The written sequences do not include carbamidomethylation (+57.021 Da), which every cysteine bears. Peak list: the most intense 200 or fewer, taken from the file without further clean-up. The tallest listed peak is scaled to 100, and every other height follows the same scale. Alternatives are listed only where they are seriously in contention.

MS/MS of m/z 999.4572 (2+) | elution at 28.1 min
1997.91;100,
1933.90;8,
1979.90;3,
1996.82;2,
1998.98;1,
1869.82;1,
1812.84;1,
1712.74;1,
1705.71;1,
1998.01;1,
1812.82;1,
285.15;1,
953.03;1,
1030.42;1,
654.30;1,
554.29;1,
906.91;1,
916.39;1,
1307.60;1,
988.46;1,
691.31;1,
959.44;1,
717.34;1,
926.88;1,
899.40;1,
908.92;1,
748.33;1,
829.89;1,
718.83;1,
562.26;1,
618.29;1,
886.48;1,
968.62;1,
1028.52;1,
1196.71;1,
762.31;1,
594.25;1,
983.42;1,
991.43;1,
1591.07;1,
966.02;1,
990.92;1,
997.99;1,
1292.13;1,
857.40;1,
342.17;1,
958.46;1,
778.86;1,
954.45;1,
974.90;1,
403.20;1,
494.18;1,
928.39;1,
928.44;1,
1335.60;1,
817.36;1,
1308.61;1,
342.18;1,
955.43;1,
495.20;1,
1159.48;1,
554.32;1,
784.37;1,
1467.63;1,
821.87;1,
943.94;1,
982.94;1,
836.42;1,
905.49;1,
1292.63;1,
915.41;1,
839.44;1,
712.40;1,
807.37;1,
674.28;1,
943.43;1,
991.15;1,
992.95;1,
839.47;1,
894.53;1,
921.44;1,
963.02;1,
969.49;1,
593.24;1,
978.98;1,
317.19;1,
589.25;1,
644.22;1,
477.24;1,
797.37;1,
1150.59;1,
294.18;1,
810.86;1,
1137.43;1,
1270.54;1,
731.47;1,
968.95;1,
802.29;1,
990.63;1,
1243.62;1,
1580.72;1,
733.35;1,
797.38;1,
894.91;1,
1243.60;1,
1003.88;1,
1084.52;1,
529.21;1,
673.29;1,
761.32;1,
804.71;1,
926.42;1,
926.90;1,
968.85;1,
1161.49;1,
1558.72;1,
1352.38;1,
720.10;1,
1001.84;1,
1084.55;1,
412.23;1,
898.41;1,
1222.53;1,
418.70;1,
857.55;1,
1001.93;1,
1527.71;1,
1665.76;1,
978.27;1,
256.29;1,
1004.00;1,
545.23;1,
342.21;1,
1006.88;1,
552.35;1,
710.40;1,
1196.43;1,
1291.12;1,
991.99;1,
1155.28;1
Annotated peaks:
- y2, 294.18
- y5, 710.40
- y6, 839.44
- y10, 1307.60
- y10 2+, 654.30
- y11 2+, 718.83
- y14 2+, 857.40
- y15, 1812.84
- y15 2+, 906.91
- b3, 285.15
- b4, 342.17
- b6, 562.26
- b7, 691.31
- b9, 915.41
- b10, 1030.42
- b11, 1159.48
- y10-CH4SO, 1243.60
- y15-NH3 2+, 898.41
- b6-NH3, 545.23
- b7-H2O, 673.29
- b7-NH3, 674.28
- b8-NH3, 761.32
- parent, 1997.91
- y10 13C, 1308.61
Potential peptides:
1. NAVGYGESHDEERLM[Oxidation]FK, probability 60%
Measured neutral mass: 1996.900 Da

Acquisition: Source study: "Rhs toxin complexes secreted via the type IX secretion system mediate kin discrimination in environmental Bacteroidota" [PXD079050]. Taxon: Chryseobacterium nematophagum. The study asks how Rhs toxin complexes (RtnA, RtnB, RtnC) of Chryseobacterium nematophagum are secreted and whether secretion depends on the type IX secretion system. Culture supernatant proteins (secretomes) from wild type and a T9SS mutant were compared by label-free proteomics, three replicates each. The sample: material: culture supernatant (secreted proteins); genotype: wild type; time: overnight culture; extract: TCA precipitation. Cleavage enzyme: trypsin. Mass spectrometer used: timsTOF HT.